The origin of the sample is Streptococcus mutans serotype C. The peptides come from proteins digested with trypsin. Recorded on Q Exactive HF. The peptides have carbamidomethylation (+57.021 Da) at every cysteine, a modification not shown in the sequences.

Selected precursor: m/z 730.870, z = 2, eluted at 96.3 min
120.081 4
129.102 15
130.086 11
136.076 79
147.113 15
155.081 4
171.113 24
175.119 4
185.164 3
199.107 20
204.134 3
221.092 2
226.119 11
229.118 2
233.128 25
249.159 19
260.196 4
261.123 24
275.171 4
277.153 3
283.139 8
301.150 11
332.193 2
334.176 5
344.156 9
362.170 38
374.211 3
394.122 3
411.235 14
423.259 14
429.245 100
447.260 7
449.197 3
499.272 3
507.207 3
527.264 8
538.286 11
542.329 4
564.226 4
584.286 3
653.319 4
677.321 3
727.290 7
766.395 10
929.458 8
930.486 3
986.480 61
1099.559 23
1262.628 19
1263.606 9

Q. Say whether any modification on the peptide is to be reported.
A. None to report.

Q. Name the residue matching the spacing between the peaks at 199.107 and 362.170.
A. It works out to 163.063, which fits tyrosine (Y) (residue mass 163.063).

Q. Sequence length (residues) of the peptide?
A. A total of 12 residues.

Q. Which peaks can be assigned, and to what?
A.
m/z 147.113: y1
m/z 260.196: y2
m/z 423.259: y3
m/z 538.286: y4
m/z 766.395: y6
m/z 929.458: y7
m/z 986.480: y8
m/z 1099.559: y9
m/z 1262.628: y10
m/z 199.107: b2
m/z 362.170: b3
m/z 129.102: y1-H2O
m/z 130.086: y1-NH3
m/z 344.156: b3-H2O
m/z 677.321: b6-H2O
m/z 171.113: a2
m/z 334.176: a3
m/z 221.092: internal GY
m/z 229.118: internal LD
m/z 233.128: internal PY-CO
m/z 249.159: internal YI-CO
m/z 261.123: internal PY
m/z 277.153: internal YI
m/z 394.122: internal DDY
m/z 447.260: internal IGYL
m/z 507.207: internal YLDD
m/z 136.076: imm. Y

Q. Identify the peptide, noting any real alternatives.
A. TPYIGYLDDYLK
Estimated probability: 0.99

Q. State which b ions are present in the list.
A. b2 and b3.

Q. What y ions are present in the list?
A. y1, y2, y3, y4, y6, y7, y8, y9 and y10.